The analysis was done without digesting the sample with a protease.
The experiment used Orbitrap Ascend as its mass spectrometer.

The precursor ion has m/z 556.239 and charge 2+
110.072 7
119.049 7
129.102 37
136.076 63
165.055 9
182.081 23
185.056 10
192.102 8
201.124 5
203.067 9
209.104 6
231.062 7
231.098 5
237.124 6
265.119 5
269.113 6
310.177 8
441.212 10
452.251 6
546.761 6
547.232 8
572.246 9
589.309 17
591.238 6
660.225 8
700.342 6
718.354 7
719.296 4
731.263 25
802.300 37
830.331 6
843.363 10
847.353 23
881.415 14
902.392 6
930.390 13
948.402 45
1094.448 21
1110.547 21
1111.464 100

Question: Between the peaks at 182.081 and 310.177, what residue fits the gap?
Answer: Here the gap is 128.096, a match for lysine (K) with its residue mass of 128.095.

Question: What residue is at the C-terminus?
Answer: Tyrosine, symbol Y.

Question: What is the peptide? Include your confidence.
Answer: DDYEHAAKY - 0.99

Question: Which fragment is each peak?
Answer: H immonium = 110.072, Y immonium = 136.076, y(1) = 182.081, a(2) = 203.067, int HA = 209.104, b(2) = 231.062, y(2) = 310.177, y(7)^2+ = 441.212, y(4) = 452.251, prec-H2O^2+ = 547.232, y(5) = 589.309, b(5) = 660.225, y(6)-H2O = 700.342, y(6) = 718.354, b(6) = 731.263, b(7) = 802.300, y(7) = 881.415, b(8) = 930.390, prec = 1111.464

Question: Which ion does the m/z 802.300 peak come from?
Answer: The peak at m/z 802.300 is b(7): the first 7 residues (DDYEHAA), charge 1+.

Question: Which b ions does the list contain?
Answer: b2, b5, b6, b7 and b8.

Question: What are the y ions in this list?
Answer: y1, y2, y4, y5, y6 and y7.

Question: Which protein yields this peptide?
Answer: mRNA cap guanine-N(7) methyltransferase (RNMT, O43148), residues 435 to 443.